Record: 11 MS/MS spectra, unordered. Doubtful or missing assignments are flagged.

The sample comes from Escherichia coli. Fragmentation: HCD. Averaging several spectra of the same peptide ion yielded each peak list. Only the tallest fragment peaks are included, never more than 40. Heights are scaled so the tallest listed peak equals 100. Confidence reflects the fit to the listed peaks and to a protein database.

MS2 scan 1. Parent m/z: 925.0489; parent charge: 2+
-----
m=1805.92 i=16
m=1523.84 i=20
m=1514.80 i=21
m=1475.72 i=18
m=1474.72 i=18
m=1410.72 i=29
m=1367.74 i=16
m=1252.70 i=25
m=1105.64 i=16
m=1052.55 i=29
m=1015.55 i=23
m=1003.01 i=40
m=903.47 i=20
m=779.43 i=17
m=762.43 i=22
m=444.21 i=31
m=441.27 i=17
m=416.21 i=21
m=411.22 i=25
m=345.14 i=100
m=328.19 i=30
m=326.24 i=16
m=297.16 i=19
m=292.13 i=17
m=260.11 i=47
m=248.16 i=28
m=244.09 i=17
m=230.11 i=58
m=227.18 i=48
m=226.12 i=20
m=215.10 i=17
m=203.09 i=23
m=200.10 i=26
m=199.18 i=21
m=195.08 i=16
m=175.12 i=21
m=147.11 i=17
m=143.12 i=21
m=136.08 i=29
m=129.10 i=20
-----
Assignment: IIVPQALVNAVSDALVAR - low
Interpreted peaks: 227.18 [b2], 1015.55 [y10], 762.43 [y15++], 199.18 [a2], 175.12 [y1], 1523.84 [y15], 297.16 [internal PQA], 326.24 [b3]

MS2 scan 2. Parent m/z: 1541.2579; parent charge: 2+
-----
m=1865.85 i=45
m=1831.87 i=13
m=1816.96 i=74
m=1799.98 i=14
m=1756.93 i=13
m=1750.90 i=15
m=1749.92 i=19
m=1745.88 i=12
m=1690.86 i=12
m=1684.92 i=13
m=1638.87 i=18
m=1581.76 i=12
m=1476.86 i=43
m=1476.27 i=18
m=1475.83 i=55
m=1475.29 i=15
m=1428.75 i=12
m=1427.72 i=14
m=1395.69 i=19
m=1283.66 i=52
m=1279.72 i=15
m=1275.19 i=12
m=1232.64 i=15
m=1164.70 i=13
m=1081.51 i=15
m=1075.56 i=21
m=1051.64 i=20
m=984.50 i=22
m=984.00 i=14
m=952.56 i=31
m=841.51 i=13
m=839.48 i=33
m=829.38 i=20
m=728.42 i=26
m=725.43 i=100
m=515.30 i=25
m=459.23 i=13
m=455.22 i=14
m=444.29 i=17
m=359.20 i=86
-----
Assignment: INPIEDM(+15.99)PYDEN(+0.98)GTPVDIVLNPLGVPSR - high
Theoretical neutral mass: 3080.5012 Da
Interpreted peaks: 725.43 [y7], 359.20 [y3], 1475.83 [y14], 1476.86 [y14 iso1], 839.48 [y8], 952.56 [y9], 515.30 [y5], 829.38 [b7], 1051.64 [y10], 1395.69 [y26-CH4SO++], 1279.72 [y12], 455.22 [internal PIED], 1427.72 [y26++], 1164.70 [y11]

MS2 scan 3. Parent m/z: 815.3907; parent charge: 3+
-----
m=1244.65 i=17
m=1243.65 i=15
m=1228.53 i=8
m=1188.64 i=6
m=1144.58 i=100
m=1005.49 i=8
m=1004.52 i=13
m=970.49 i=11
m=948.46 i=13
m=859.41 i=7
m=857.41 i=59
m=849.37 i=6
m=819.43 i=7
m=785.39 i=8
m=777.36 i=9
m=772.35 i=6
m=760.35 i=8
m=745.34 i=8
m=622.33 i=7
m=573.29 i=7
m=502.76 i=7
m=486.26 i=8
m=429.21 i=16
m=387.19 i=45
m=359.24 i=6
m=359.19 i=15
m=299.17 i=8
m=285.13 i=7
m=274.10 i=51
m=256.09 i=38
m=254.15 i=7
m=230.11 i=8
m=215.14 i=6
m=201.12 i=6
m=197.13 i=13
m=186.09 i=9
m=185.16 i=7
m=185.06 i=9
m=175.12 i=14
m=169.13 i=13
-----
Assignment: IVDTNSDPDGVDFVIPGNDDAIR - high
Theoretical neutral mass: 2443.1503 Da
Interpreted peaks: 857.41 [y8], 429.21 [y8++], 175.12 [y1], 970.49 [y9], 760.35 [y7], 745.34 [b7], 1228.53 [b12], 185.16 [a2], 359.24 [y3]

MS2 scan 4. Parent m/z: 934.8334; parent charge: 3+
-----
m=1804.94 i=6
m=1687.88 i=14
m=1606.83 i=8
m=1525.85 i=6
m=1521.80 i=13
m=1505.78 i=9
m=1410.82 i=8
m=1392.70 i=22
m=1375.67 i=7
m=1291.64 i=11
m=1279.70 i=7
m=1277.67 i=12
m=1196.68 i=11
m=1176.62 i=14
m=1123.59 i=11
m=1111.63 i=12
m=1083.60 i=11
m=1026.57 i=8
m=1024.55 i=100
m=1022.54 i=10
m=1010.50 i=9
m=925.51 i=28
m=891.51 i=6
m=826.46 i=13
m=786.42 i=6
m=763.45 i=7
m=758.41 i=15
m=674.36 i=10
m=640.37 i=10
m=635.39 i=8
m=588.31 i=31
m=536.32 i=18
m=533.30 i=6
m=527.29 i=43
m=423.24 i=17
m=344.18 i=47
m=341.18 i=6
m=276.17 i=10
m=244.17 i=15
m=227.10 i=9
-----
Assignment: IRQNASGVVTGLTIDTGNNQQVLFTR - very high
Theoretical neutral mass: 2801.4784 Da
Interpreted peaks: 1392.70 [y12], 536.32 [y4], 423.24 [y3], 1176.62 [y10], 826.46 [b8], 1277.67 [y11], 1196.68 [b12], 1083.60 [b11], 276.17 [y2], 1505.78 [y13], 1410.82 [b14], 1606.83 [y14], 635.39 [y5], 1375.67 [y12-NH3], 763.45 [y6], 1525.85 [b15], 533.30 [b11-H2O++], 891.51 [y7]

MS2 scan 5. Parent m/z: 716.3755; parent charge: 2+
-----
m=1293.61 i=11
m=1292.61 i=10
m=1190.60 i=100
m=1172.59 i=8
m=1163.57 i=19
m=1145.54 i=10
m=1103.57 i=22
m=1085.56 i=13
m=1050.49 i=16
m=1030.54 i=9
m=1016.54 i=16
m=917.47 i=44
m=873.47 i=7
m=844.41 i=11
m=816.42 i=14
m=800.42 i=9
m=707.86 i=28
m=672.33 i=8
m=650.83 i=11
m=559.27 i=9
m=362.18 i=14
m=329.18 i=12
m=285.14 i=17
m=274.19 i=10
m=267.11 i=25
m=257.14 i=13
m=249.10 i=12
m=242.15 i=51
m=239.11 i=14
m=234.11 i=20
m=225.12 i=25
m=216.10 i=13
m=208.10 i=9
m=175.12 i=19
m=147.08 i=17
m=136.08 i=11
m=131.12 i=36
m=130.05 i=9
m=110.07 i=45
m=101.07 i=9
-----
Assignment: IQSSVTTRPDISQ - very high
Theoretical neutral mass: 1430.7365 Da
Interpreted peaks: 1190.60 [y11], 242.15 [b2], 917.47 [y8], 707.86 [precursor-NH3++], 225.12 [b2-NH3], 1103.57 [y10], 234.11 [y2], 147.08 [y1], 1016.54 [y9], 816.42 [y7], 1085.56 [b10], 216.10 [y2-H2O], 329.18 [b3], 650.83 [y12-H2O++], 559.27 [y5], 130.05 [y1-NH3], 101.07 [imm. Q], 1172.59 [y11-H2O], 873.47 [b8]

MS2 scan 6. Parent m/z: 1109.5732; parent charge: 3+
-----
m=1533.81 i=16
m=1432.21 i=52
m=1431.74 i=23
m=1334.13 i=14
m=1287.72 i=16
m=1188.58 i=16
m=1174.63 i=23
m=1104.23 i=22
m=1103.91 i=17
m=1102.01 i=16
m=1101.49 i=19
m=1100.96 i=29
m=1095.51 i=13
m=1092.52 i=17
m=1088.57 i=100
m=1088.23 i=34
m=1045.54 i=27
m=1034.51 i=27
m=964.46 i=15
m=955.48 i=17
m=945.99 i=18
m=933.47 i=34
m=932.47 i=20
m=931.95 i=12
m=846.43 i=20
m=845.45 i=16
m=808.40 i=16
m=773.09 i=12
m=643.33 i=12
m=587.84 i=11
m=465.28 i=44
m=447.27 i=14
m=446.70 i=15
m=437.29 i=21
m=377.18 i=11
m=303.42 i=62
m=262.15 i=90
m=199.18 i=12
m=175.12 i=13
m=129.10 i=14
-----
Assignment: IITHPNFNGNTLDNDIM(+15.99)LIKLSSPATLN(+0.98)SR - high
Theoretical neutral mass: 3325.6976 Da
Interpreted peaks: 1088.57 [precursor-CH4SO+++ iso1], 262.15 [y2], 465.28 [b4], 933.47 [y9], 1088.23 [precursor-CH4SO+++], 1174.63 [y11], 1431.74 [y26++], 1104.23 [precursor-NH3+++ iso1], 437.29 [a4], 846.43 [y8], 1103.91 [precursor-NH3+++], 1287.72 [y12], 447.27 [b4-H2O], 175.12 [y1], 199.18 [a2], 377.18 [y3], 587.84 [y11++]

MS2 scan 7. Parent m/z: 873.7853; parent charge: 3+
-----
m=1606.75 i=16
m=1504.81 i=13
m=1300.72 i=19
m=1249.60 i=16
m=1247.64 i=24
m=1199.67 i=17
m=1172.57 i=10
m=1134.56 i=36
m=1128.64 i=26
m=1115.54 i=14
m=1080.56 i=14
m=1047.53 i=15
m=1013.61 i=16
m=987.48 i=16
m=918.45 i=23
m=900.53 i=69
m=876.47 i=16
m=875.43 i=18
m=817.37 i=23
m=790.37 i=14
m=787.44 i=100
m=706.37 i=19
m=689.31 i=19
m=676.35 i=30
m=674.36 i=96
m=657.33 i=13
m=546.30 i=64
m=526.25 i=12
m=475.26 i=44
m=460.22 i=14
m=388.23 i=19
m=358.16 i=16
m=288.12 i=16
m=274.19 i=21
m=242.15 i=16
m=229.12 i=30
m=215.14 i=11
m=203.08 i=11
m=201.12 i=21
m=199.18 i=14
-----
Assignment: IDEPAYQGLQGFTADILLQASNVR - very high
Theoretical neutral mass: 2618.3340 Da
Interpreted peaks: 787.44 [y7], 674.36 [y6], 900.53 [y8], 546.30 [y5], 475.26 [y4], 229.12 [b2], 1128.64 [y10], 817.37 [b7], 274.19 [y2], 201.12 [a2], 689.31 [b6], 1300.72 [y12], 388.23 [y3], 1199.67 [y11], 288.12 [internal TAD], 1013.61 [y9], 358.16 [b3], 242.15 [internal LQ], 1606.75 [b15], 987.48 [b9], 460.22 [internal PAYQ], 1115.54 [b10], 1504.81 [y14], 657.33 [y6-NH3], 526.25 [b5]

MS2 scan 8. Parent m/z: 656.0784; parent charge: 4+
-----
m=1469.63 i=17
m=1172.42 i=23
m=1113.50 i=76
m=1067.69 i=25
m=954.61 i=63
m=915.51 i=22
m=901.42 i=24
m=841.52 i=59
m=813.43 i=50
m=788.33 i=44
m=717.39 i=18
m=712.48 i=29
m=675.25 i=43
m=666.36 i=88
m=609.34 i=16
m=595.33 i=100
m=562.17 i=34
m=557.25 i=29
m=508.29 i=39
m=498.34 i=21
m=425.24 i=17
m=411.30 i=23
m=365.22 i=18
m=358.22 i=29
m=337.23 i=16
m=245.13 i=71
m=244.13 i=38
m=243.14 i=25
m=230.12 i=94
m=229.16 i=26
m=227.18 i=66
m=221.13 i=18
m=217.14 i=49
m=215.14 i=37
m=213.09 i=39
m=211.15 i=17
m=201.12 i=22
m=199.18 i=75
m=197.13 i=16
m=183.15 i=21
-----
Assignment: ILALIDGMVDHASDDELFASGYLR - high
Theoretical neutral mass: 2620.2843 Da
Interpreted peaks: 595.33 [y5], 666.36 [y6], 199.18 [a2], 227.18 [b2], 813.43 [y7], 508.29 [y4], 411.30 [b4]

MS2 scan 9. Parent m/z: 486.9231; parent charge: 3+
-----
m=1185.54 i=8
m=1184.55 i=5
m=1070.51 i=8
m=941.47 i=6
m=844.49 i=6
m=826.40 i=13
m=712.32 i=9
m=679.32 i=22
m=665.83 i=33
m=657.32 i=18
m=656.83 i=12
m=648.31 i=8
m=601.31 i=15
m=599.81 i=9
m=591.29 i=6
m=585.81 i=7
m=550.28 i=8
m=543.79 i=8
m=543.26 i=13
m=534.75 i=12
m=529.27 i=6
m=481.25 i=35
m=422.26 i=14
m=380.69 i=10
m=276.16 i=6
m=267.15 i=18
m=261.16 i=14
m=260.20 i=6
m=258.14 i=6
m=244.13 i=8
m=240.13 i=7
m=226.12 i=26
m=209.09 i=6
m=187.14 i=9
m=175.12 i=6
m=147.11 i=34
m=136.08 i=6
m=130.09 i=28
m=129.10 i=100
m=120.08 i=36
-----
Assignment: KEDNELREALNK - very high
Theoretical neutral mass: 1457.7474 Da
Interpreted peaks: 129.10 [y1-H2O], 481.25 [precursor-NH3+++], 147.11 [y1], 665.83 [y11++], 130.09 [y1-NH3], 657.32 [y11-NH3++], 601.31 [y10++], 422.26 [y7++], 261.16 [y2], 543.26 [b9++], 534.75 [b9-NH3++], 656.83 [b11++], 599.81 [b10++], 712.32 [b6-NH3], 244.13 [y2-NH3], 543.79 [y9++], 648.31 [b11-NH3++], 240.13 [b2-H2O], 258.14 [b2], 591.29 [b10-NH3++]

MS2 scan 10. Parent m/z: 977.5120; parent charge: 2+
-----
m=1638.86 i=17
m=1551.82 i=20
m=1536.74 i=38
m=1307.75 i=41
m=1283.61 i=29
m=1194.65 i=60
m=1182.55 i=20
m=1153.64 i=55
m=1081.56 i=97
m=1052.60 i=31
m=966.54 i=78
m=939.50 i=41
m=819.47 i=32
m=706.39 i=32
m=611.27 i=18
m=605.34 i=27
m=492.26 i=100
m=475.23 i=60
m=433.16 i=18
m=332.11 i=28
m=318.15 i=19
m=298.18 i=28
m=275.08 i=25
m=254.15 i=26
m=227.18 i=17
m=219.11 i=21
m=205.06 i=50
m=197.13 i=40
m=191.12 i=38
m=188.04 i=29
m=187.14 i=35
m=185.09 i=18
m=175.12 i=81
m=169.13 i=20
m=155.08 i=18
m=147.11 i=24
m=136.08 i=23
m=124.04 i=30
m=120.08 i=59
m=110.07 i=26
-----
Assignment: ITTSDELIDFLTLPGYR - very high
Theoretical neutral mass: 1953.0095 Da
Interpreted peaks: 492.26 [y4], 1081.56 [y9], 175.12 [y1], 966.54 [y8], 1194.65 [y10], 475.23 [y4-NH3], 120.08 [imm. F], 1307.75 [y11], 197.13 [b2-H2O], 187.14 [a2], 706.39 [y6], 819.47 [y7], 332.11 [internal SDE], 298.18 [b3-H2O], 605.34 [y5], 136.08 [imm. Y], 1551.82 [y13], 318.15 [internal PGY], 155.08 [internal PG], 433.16 [internal TSDE], 227.18 [internal LI], 1638.86 [y14]

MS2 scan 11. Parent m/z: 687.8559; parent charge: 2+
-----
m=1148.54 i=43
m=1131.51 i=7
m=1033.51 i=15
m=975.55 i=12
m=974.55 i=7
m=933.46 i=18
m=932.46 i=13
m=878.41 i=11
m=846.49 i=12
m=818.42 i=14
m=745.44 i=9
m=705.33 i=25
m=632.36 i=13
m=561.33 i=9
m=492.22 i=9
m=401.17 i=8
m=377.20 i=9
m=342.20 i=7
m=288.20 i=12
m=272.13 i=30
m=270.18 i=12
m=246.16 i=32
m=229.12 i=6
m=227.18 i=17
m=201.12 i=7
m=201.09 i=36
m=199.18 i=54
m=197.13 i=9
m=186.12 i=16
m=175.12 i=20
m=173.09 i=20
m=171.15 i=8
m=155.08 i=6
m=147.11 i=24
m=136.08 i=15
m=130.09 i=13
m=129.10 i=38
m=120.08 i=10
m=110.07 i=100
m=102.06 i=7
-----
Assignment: IIDTNINVMDAR - very high
Theoretical neutral mass: 1373.6973 Da
Interpreted peaks: 199.18 [a2], 1148.54 [y10], 246.16 [y2], 705.33 [y6], 175.12 [y1], 227.18 [b2], 1033.51 [y9], 818.42 [y7], 932.46 [y8], 492.22 [y4], 1131.51 [y10-NH3], 342.20 [b3]